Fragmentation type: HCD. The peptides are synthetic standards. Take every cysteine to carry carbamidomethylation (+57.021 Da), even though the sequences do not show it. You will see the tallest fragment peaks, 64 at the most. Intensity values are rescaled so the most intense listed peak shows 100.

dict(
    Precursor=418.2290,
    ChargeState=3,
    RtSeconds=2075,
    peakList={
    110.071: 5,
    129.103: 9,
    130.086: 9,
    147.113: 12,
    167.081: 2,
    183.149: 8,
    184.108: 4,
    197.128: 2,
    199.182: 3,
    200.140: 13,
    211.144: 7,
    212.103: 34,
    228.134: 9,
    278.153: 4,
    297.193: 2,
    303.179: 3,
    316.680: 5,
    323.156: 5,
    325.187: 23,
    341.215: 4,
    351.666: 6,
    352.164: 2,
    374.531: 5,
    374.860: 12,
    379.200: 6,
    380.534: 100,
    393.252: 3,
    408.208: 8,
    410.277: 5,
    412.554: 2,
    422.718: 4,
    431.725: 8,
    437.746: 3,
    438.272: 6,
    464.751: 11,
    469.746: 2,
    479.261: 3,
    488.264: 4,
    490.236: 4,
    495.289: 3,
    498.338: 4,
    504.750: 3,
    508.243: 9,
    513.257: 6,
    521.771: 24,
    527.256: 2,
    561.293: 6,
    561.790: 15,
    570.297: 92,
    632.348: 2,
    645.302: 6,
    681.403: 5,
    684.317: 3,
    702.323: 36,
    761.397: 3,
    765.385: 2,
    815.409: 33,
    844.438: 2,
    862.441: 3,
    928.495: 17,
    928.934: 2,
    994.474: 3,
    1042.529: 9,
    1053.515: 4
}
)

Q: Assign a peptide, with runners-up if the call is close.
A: LPNLLGHETMK, 0.99

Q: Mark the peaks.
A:
y1 147.113
y2 278.153
y3 379.200
y4 508.243
y5 645.302
y5++ 323.156
y6 702.323
y6++ 351.666
y7 815.409
y7++ 408.208
y8 928.495
y8++ 464.751
y9 1042.529
y9++ 521.771
y10++ 570.297
y10+++ 380.534
b2 211.144
b3 325.187
b4 438.272
b8++ 437.746
b9++ 488.264
y1-H2O 129.103
y1-NH3 130.086
y4-H2O 490.236
y6-H2O 684.317
y9-NH3++ 513.257
y10-H2O++ 561.293
y10-NH3++ 561.790
b9-H2O++ 479.261
a2 183.149
a3 297.193
a4 410.277
p-NH3+++ 412.554
PN-CO internal 184.108
NL-CO internal 200.140
PN internal 212.103
NL internal 228.134
PNLLGH internal 632.348
imm. H 110.071